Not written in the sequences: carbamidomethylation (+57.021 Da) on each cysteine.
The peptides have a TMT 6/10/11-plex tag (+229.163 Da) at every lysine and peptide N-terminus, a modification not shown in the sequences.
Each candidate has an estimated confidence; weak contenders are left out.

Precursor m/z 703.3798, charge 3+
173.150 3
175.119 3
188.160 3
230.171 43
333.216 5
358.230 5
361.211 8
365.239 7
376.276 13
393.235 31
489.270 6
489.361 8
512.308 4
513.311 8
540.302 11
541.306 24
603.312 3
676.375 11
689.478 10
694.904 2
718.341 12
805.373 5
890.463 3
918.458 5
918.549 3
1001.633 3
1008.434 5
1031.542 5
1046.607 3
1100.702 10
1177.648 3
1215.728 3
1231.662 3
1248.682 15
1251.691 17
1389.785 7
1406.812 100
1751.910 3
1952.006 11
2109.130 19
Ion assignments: {"y1+": 175.119, "cleaved tag": 230.171, "b1+": 358.230, "b2+": 489.270, "y7+": 1001.633, "b7+": 1008.434, "y8+": 1100.702, "y9+": 1215.728}
Proposed peptide: QMGMTDDVSTIKAPR (prob. 0.90)
PTMs: only the fixed ones
Calculated monoisotopic mass: 2107.1171 Da
Error: +0.2 ppm
Backbone bonds with an ion: 6 of 14
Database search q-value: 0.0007
Protein match: Cyclin-dependent kinase 13 (CDK13, Q14004)
Residues: 1030-1044
Protein's organism: Homo sapiens
Precursor neutral mass: 2107.118 Da
Stretches of unproven order: G3-D6, S9-P14

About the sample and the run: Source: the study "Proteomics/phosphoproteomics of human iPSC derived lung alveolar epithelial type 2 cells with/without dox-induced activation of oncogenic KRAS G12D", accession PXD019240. The sample was prepared from Homo sapiens. Protease for the digest: trypsin. Run on Q Exactive HF-X. Where isotope peaks gave a fragment's charge, it was converted to its singly charged m/z.